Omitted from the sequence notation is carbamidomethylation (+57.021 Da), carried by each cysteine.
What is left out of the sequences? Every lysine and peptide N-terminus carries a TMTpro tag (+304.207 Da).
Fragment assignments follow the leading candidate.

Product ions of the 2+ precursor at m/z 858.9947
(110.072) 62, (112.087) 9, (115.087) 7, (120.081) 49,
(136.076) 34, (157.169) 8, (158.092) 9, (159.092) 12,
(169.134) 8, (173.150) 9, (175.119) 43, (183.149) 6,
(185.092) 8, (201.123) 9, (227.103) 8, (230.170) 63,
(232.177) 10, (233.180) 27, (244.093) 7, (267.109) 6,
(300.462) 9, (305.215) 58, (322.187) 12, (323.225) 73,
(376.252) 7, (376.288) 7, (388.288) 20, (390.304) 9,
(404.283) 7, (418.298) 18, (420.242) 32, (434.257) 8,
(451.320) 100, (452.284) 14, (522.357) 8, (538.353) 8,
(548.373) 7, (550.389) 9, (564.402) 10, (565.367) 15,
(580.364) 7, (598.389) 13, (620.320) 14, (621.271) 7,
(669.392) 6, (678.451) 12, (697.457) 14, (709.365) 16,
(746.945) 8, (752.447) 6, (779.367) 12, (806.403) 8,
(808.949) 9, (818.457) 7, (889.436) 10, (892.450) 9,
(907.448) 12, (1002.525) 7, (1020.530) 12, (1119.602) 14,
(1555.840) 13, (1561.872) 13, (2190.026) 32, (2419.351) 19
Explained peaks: y(1) 451.320, whole tag 305.215, F immonium 120.081, b(1) 420.242, b(7) 1119.602, b(3) 620.320, y(3) 697.457, y(2) 598.389, W immonium 159.092, b(6) 1020.530, b(5) 907.448, b(5)-H2O 889.436, b(4) 806.403, b(6)-H2O 1002.525
Candidates, best first: {"DAEWTIVFK": 0.99}
Formula: C69[13C]14H127N13[15N]4O21 | Monoisotopic mass: 1715.9744 Da | Precursor mass error: +0.3 ppm | Backbone bonds with an ion: 7 of 8 | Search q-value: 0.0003 | Observed mass: 1715.975 Da | Order taken from the database: A2-E3

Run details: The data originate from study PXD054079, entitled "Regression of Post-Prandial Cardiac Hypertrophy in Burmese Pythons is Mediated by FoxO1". The sample comes from Python bivittatus. Sample details: material: heart ventricle tissue; mixed: pooled feeding timepoints (TMT multiplex). Digested with trypsin. Instrument: Q Exactive HF-X. Peaks come from MaxQuant's processed lists, in which most multiply charged fragments are given as 1+.